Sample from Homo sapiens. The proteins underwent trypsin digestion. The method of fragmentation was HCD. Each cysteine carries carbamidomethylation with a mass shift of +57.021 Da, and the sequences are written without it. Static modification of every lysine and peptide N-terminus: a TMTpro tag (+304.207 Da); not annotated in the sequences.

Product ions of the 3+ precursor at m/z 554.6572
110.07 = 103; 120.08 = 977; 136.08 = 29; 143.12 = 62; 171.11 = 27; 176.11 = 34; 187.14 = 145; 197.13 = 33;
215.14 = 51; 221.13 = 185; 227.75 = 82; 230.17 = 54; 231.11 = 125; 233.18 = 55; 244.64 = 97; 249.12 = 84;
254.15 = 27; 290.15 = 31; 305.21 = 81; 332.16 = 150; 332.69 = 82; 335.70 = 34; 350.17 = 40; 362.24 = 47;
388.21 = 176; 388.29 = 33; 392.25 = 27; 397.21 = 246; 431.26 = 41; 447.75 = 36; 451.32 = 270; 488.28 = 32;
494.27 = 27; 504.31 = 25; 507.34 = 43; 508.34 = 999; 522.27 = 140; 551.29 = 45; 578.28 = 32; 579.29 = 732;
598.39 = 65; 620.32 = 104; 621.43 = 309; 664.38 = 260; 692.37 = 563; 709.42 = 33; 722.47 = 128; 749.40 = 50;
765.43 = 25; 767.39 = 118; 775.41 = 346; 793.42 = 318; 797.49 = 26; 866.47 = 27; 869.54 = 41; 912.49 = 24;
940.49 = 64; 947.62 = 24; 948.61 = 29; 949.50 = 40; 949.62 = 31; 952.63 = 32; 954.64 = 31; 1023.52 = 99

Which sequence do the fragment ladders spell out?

Precursor at m/z 554.6572 and 3+, hence neutral mass 1660.950 Da.

For the y series, read from the C-terminus and start from water plus a proton (19.018):
y1 451.32: +432.30 = K(+304.21)
y2 508.34: +57.02 = G
y3 621.43: +113.09 = L/I
y4 722.47: +101.04 = T
y5 869.54: +147.07 = F
Going from the last y ion to the whole peptide (MH+): 792.42 = an open gap

b-ion ladder, read starting at the N-terminus, from a single proton (1.007):
b1 362.24: +361.23 = G with the terminal +304.21
b2 522.27: +160.03 = C(+57.02)
b3 579.29: +57.02 = G
b4 692.37: +113.08 = L/I
b5 793.42: +101.05 = T
b6 940.49: +147.07 = F

Matched to GCGITFTLGK, 1660.947 Da calc. The ladders do not distinguish L from I.

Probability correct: 0.99
Fragment matches: y2 (508.34); F immonium (120.08); b3 (579.29); b4 (692.37); b5-H2O (775.41); b5 (793.42); y3 (621.43); y1 (451.32); a4 (664.38); internal-TF-CO (221.13); internal-TFT-H2O (332.16); internal-IT-CO (187.14); b2 (522.27); y4 (722.47); internal-TF-H2O (231.11); b7-H2O (1023.52); internal-TF (249.12); tag ion (305.21); b6 (940.49); internal-GI-CO (143.12); internal-IT (215.14); b1 (362.24); a3 (551.29); y5 (869.54); internal-TFT (350.17); internal-IT-H2O (197.13); internal-GI (171.11); a2 (494.27); a5 (765.43); a6 (912.49)